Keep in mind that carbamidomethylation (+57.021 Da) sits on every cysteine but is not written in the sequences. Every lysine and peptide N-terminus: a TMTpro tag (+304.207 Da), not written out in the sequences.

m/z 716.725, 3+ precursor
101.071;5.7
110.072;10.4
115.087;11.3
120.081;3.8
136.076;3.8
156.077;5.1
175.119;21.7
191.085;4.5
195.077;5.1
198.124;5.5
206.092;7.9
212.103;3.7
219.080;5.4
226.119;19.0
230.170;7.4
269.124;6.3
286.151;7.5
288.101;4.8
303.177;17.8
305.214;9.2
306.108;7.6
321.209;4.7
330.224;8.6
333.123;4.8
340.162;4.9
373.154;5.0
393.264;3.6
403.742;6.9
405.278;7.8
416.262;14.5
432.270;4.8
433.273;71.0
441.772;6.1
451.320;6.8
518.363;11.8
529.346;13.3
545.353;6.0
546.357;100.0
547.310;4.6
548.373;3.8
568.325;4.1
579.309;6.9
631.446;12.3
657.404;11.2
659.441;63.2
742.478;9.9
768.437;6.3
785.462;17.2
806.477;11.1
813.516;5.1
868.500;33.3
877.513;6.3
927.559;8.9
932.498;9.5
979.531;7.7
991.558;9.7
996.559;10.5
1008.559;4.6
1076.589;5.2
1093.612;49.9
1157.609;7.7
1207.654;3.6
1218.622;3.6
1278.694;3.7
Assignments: 101.07 -> Imm-Q, 175.12 -> y_1, 191.09 -> int. M[Oxidation]A-CO, 198.12 -> int. PQ-CO, 212.10 -> int. NP, 219.08 -> int. M[Oxidation]A, 226.12 -> int. PQ, 286.15 -> y_2-NH3, 303.18 -> y_2, 305.21 -> cleaved tag, 333.12 -> int. M[Oxidation]AN, 340.16 -> int. NPQ, 373.15 -> int. PQM[Oxidation], 405.28 -> a_1, 416.26 -> y_3, 433.27 -> b_1, 518.36 -> a_2, 529.35 -> y_4, 546.36 -> b_2, 547.31 -> y_9-CH4SO++, 579.31 -> y_9++, 631.45 -> a_3, 657.40 -> y_5, 659.44 -> b_3, 742.48 -> b_4-CH4SO, 768.44 -> y_6-NH3, 785.46 -> y_6, 806.48 -> b_4, 813.52 -> b_5-CH4SO, 868.50 -> y_7-CH4SO, 877.51 -> b_5, 927.56 -> b_6-CH4SO, 932.50 -> y_7, 991.56 -> b_6, 996.56 -> y_8-CH4SO, 1093.61 -> y_9-CH4SO, 1157.61 -> y_9, 1207.65 -> y_10-CH4SO, 1278.69 -> y_11-CH4SO
Match: QLIM[Oxidation]ANPQM[Oxidation]QQLIQR (prob. 99%)
Explained intensity: 81% | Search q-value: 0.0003 | Order not fixed by the main ion series: P7-Q8

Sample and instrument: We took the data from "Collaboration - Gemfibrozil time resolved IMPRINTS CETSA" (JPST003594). The sample was prepared from Homo sapiens. Conditions of this sample: strain: PC3; fraction: 18. Proteins were cut into peptides with trypsin. MS2 spectra: HCD, acquired on Q Exactive.